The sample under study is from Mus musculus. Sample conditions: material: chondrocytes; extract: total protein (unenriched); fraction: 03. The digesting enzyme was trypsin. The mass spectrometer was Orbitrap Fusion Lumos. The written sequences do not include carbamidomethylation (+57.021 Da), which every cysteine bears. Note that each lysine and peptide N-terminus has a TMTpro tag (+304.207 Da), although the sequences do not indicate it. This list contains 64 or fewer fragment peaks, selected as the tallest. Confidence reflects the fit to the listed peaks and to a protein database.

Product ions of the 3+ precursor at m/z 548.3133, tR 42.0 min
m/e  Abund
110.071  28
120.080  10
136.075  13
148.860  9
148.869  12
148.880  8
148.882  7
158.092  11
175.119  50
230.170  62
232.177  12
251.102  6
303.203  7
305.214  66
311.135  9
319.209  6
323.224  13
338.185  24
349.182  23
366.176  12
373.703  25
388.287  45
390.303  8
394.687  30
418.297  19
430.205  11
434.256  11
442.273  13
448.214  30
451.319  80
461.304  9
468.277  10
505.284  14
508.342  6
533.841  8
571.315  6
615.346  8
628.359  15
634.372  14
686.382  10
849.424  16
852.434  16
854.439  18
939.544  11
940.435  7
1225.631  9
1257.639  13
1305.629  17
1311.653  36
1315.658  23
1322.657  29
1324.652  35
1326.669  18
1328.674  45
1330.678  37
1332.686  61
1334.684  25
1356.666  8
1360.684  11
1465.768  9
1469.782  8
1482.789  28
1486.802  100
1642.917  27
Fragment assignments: 175.12 y1+ +R | 448.21 y4+ +SGE | 505.28 y6++ +KE | 1225.63 y8+ +TD | 418.30 b1+ +I | 634.37 b3+ +TD | 533.84 b4++ +K | 158.09 y1-NH3+ | 430.21 y4-H2O+ | 390.30 a1+ | 1642.92 prec+ | 305.21 tag ion
Peptide call: ITDKESGER [90%]
PTMs: only the fixed ones; Molecular formula: C57[13C]14H121N15[15N]4O24; Theoretical neutral mass: 1641.9183 Da; Precursor mass error: -0.1 ppm; Intensity explained: 19%; Backbone bonds with an ion: 5 of 8; Protein's organism: Mus musculus; Neutral mass: 1641.918 Da; Order not fixed by the main ion series: T2-D3, S6-E8